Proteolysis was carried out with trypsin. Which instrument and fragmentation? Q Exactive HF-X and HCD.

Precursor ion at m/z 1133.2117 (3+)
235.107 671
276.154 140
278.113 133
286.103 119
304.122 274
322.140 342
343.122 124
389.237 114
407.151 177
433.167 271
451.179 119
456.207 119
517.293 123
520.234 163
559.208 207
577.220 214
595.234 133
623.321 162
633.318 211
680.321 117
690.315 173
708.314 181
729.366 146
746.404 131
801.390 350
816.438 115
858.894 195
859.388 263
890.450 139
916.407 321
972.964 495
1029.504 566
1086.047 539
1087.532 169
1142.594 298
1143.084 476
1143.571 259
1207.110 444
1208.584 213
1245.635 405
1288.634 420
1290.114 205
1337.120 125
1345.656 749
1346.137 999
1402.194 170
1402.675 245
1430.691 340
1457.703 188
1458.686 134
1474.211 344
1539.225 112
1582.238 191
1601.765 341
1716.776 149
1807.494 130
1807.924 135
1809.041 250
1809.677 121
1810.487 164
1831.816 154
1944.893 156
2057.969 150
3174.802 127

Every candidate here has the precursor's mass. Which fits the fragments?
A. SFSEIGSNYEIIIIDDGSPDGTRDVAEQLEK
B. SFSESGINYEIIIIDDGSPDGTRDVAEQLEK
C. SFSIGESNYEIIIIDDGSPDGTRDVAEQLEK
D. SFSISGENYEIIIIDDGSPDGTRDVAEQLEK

Option B. Looking at matched b and y ions, we get 29 for A, 32 for B, 27 for C and 27 for D.

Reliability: confident
Annotated peaks: y2 276.154 | y3 389.237 | y4 517.293 | y7 816.438 | y11 1245.635 | y11^2+ 623.321 | y13 1457.703 | y13^2+ 729.366 | y15 1601.765 | y15^2+ 801.390 | y16 1716.776 | y16^2+ 858.894 | y17 1831.816 | y17^2+ 916.407 | y18 1944.893 | y18^2+ 972.964 | y19 2057.969 | y19^2+ 1029.504 | y20^2+ 1086.047 | y21^2+ 1142.594 | y22^2+ 1207.110 | y23^2+ 1288.634 | y24^2+ 1345.656 | y25^2+ 1402.194 | y26^2+ 1430.691 | y27^2+ 1474.211 | y29^2+ 1582.238 | b2 235.107 | b3 322.140 | b4 451.179 | b6 595.234 | b7 708.314 | y24-17^2+ 1337.120 | b3-18 304.122 | b4-18 433.167 | b6-18 577.220 | b7-18 690.315 | a7 680.321 | internal-NY 278.113 | internal-NYE 407.151 | internal-INYE 520.234 | y16^2+ isotope 859.388